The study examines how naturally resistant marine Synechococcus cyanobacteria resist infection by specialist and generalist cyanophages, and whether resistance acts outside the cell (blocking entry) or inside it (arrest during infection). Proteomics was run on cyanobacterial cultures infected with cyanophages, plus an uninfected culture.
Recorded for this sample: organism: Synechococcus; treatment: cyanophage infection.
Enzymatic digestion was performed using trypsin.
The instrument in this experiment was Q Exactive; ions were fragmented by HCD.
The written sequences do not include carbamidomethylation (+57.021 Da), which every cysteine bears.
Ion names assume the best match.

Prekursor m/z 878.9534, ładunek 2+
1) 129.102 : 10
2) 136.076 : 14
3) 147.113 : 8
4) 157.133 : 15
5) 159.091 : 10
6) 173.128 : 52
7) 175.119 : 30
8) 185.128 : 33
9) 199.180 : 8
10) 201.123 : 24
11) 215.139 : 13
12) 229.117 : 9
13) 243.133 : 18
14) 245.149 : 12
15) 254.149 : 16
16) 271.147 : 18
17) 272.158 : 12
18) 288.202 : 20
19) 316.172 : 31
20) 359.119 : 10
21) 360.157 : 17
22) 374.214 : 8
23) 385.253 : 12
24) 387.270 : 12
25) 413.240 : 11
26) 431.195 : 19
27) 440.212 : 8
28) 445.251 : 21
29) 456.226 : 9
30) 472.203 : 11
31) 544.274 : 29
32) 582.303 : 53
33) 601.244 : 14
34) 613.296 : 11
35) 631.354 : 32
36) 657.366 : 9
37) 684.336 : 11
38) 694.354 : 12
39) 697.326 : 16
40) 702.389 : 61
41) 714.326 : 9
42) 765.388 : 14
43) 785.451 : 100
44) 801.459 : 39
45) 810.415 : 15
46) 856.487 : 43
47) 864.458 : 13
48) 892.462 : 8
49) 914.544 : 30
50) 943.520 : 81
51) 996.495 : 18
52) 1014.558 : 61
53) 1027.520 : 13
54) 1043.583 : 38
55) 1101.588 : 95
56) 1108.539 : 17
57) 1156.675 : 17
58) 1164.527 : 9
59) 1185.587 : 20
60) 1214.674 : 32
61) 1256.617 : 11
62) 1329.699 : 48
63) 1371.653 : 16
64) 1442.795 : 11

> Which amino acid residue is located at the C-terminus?
Residue: arginine (R).

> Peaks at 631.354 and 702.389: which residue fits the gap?
The two peaks differ by 71.035; this matches alanine (A), residue mass 71.037.

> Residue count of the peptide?
Residues: 16.

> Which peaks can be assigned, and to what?
- y1, 175.119
- y3, 374.214
- y4, 445.251
- y6, 631.354
- y7, 702.389
- y8, 801.459
- y9, 914.544
- y10, 1043.583
- y11, 1156.675
- b2, 243.133
- b4, 472.203
- b5, 601.244
- b6, 714.326
- b10-18, 1108.539
- a2, 215.139
- internal END, 359.119
- internal ELVA, 413.240

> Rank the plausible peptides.
IENDELELVASVAAQR
ID confidence: secure